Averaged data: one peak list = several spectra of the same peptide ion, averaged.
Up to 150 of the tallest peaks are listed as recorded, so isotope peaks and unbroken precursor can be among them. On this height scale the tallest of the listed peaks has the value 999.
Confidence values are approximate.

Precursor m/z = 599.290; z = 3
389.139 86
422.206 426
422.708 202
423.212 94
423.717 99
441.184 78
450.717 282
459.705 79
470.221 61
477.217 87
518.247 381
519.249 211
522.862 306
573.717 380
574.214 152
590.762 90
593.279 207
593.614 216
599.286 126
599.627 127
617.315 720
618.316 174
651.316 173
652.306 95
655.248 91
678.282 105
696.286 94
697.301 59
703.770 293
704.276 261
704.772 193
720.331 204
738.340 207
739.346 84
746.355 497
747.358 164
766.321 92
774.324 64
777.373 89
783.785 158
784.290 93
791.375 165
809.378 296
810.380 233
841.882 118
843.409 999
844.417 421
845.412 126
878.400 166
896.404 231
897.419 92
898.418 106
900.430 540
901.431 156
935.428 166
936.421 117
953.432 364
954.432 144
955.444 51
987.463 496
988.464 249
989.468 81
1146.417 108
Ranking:
1. IAGHGSQSASGPEVDVER (high)
Mods: none | Elemental formula: C73H118N24O29 | Calculated mass: 1794.8497 Da | Matched intensity: 78% | Residues the ladder does not order: A2-Q7, V16-R18
Fragment ions:
m/z 518.25: y4
m/z 617.32: y5
m/z 746.36: y6
m/z 843.41: y7
m/z 422.21: y7++
m/z 900.43: y8
m/z 450.72: y8++
m/z 987.46: y9
m/z 841.88: y17++
m/z 651.32: b7
m/z 738.34: b8
m/z 809.38: b9
m/z 896.40: b10
m/z 953.43: b11
m/z 477.22: b11++
m/z 697.30: b15++
m/z 720.33: b8-H2O
m/z 791.38: b9-H2O
m/z 878.40: b10-H2O
m/z 935.43: b11-H2O
m/z 593.28: p-H2O+++
m/z 599.29: p+++
m/z 898.42: p++
m/z 441.18: internal-PEVD
m/z 422.71: y7++ isotope
m/z 423.21: y7++ 2nd isotope
m/z 423.72: y7++ 3rd isotope
m/z 519.25: y4 isotope
m/z 593.61: p-H2O+++ isotope
m/z 599.63: p+++ isotope
m/z 618.32: y5 isotope
m/z 739.35: b8 isotope
m/z 747.36: y6 isotope
m/z 810.38: b9 isotope
m/z 844.42: y7 isotope
m/z 845.41: y7 2nd isotope
m/z 897.42: b10 isotope
m/z 901.43: y8 isotope
m/z 936.42: b11-H2O isotope
m/z 954.43: b11 isotope
m/z 955.44: b11 2nd isotope
m/z 988.46: y9 isotope
m/z 989.47: y9 2nd isotope

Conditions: The specimen is from Zea mays. Tandem mass spectra were obtained by CID.